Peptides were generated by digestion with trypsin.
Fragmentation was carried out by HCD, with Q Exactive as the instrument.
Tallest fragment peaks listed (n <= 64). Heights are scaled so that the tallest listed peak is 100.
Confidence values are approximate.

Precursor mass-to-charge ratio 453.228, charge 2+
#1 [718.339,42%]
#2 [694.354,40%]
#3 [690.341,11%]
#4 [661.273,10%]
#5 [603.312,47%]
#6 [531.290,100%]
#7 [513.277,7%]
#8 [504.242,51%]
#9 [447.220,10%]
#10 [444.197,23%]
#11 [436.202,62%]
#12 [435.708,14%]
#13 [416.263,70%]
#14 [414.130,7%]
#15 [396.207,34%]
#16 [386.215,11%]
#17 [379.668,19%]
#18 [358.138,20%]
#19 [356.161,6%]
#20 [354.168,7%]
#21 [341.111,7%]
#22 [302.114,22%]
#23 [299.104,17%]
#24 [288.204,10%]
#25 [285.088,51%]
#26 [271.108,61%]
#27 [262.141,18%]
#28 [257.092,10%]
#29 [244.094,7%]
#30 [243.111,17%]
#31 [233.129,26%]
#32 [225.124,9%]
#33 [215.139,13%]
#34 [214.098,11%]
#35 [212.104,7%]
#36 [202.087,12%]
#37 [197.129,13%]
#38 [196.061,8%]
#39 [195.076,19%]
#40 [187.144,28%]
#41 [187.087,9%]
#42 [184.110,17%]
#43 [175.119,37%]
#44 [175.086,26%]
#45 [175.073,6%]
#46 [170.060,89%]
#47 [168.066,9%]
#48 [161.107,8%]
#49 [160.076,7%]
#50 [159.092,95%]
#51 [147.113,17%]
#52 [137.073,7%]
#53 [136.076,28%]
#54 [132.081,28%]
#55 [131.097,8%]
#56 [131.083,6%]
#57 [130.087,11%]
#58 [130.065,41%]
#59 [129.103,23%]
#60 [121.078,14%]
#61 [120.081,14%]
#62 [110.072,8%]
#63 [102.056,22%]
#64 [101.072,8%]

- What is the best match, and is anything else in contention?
  NPYDGAIR (prob. 99%)

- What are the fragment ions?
  136.076 imm Y, 175.119 y1, 184.110 a2, 195.076 b2-17, 212.104 b2, 244.094 internal-DGA, 288.204 y2, 358.138 b3-17, 396.207 y7(2+), 416.263 y4, 513.277 y5-18, 531.290 y5, 694.354 y6

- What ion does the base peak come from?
  At m/z 531.290 the ion is y5, which denotes the last 5 residues (DGAIR), charge 1+.